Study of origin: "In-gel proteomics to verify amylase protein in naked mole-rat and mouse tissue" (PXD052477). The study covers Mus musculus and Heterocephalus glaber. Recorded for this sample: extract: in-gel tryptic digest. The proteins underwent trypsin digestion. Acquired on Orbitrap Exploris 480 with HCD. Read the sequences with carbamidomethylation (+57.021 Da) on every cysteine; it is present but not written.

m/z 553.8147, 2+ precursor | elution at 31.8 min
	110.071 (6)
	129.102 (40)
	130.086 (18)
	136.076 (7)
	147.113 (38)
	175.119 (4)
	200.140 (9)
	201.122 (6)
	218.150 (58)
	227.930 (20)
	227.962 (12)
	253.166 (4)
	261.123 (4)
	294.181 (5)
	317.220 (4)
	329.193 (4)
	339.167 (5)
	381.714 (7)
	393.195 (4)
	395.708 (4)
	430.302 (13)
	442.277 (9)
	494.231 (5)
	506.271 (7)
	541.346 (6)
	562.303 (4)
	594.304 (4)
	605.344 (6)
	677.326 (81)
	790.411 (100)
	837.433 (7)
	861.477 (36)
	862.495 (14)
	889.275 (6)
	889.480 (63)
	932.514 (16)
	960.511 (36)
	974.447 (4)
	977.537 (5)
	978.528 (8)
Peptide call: LRYEDLVAK
Estimated confidence: 99%
Theoretical neutral mass: 1105.6132 Da | Precursor error: +1.5 ppm | Share of listed intensity explained: 72% | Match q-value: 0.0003 | Precursor neutral mass: 1105.615 Da
Peaks accounted for: 790.411 (b6) | 677.326 (b5) | 889.480 (b7) | 218.150 (y2) | 129.102 (y1-H2O) | 147.113 (y1) | 960.511 (b8) | 130.086 (y1-NH3) | 430.302 (y4) | 200.140 (y2-H2O) | 837.433 (y7) | 136.076 (Imm-Y) | 201.122 (y2-NH3) | 339.167 (b5++) | 562.303 (b4) | 395.708 (b6++) | 253.166 (b2-NH3) | 317.220 (y3)